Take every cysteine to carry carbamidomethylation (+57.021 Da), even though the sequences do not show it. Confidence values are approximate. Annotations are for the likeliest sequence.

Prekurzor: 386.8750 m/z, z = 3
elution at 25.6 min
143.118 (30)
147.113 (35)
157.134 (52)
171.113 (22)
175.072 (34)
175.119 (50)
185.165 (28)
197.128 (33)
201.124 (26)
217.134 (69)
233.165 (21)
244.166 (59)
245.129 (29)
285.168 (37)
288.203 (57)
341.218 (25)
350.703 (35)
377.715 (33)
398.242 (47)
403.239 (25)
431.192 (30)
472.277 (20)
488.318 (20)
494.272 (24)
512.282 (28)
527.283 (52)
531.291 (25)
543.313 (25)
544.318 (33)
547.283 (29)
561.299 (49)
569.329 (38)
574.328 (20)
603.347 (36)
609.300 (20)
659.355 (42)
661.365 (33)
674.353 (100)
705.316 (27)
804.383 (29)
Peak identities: y1 +K = 147.113, y6 = 705.316, y7 +V = 804.383, b6 = 569.329, a2 = 157.134
Suggested sequence: AIAVVDGDRDK (0.75); or PGSRAGSRAGSR (0.05)
Measured neutral mass: 1157.603 Da

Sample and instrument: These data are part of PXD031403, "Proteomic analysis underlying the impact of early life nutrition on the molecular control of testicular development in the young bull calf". Species of origin: Bos taurus. Conditions of this sample: material: testes parenchyma. Digestion protease: trypsin. Instrument = Q Exactive; fragmentation = HCD.